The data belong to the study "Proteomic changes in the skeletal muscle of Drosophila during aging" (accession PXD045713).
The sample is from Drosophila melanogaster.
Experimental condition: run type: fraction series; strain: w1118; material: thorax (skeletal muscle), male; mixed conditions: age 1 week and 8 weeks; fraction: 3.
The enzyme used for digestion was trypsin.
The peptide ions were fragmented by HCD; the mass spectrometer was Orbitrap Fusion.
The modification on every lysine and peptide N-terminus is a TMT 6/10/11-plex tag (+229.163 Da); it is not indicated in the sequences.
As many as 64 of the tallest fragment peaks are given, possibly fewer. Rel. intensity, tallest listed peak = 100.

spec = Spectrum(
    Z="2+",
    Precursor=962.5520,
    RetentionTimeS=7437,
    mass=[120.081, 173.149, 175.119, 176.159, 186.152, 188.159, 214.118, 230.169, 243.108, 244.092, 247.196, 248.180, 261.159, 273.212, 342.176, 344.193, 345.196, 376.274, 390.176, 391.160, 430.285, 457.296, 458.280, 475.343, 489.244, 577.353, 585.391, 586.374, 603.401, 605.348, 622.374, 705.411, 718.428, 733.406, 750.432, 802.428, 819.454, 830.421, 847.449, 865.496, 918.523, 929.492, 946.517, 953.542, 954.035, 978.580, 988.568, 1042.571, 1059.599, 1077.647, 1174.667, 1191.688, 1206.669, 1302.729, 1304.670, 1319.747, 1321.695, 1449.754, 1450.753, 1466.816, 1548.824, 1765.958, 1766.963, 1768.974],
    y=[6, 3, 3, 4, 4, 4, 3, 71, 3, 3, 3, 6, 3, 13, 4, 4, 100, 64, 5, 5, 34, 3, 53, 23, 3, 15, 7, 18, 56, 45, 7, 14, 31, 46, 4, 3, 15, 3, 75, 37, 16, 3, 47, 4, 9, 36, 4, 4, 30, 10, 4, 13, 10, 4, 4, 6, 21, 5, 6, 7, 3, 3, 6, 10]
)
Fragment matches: 120.081 = imm. F | 214.118 = internal NV | 230.169 = intact tag | 243.108 = internal QN | 244.092 = internal DQ | 261.159 = internal IF | 342.176 = internal QNV | 345.196 = b1 | 376.274 = y1 | 390.176 = internal FQN | 391.160 = internal FDQ | 430.285 = a2 | 458.280 = b2 | 475.343 = y2 | 489.244 = internal FQNV | 577.353 = a3 | 585.391 = y3-18 | 586.374 = y3-17 | 603.401 = y3 | 605.348 = b3 | 705.411 = a4 | 718.428 = y4 | 733.406 = b4 | 819.454 = a5 | 830.421 = b5-17 | 847.449 = b5 | 865.496 = y5 | 918.523 = a6 | 929.492 = b6-17 | 946.517 = b6 | 953.542 = precursor-18(2+) | 954.035 = precursor-17(2+) | 978.580 = y6 | 1042.571 = b7-17 | 1059.599 = b7 | 1077.647 = y7 | 1174.667 = y8-17 | 1191.688 = y8 | 1206.669 = b8 | 1302.729 = y9-17 | 1304.670 = b9-17 | 1319.747 = y9 | 1321.695 = b9 | 1449.754 = b10 | 1450.753 = b10 M+1 | 1466.816 = y10 | 1548.824 = b11
Top hit: DIFQNVLFDQVK (99%)
Mods: only the fixed ones | Calculated mass: 1923.0871 Da | Error: +1.2 ppm | Bond coverage: 11 of 11 | Organism: Drosophila melanogaster | Neutral mass: 1923.089 Da | Stretches of unproven order: none